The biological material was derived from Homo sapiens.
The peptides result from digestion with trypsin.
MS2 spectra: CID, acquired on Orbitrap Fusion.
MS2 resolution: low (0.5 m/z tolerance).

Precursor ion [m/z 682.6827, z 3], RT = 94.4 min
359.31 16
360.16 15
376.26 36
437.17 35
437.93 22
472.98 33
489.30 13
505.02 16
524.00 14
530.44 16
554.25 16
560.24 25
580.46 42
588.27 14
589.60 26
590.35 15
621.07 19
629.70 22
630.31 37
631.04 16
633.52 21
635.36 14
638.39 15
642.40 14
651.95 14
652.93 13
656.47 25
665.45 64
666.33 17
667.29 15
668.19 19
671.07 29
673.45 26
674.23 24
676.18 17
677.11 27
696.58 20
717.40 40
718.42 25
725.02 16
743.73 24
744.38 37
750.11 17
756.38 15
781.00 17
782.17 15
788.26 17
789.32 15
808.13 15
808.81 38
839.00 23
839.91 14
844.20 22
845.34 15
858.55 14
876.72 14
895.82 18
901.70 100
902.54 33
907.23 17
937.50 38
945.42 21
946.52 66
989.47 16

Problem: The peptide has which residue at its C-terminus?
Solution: It is lysine (K).

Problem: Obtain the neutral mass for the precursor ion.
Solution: From (m/z − 1.00728) × 3 we get 2045.026 Da.

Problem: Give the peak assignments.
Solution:
901.70	y(14)²⁺
665.45	b(12)²⁺
580.46	y(8)²⁺
717.40	y(4)
808.81	y(12)²⁺
744.38	y(11)²⁺
630.31	y(9)²⁺
376.26	y(1)
472.98	y(6)²⁺
560.24	b(5)
844.20	y(13)²⁺
788.26	b(7)
359.31	y(4)²⁺ or y(1)-NH3

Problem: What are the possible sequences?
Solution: MLDAEDIVNTARPDEK(+229.16) 0.99

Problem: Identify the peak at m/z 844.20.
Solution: You are looking at y(13)²⁺ at m/z 844.20, which corresponds to the last 13 residues (AEDIVNTARPDEK), charge 2+.

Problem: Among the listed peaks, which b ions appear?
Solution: b5, b7 and b12.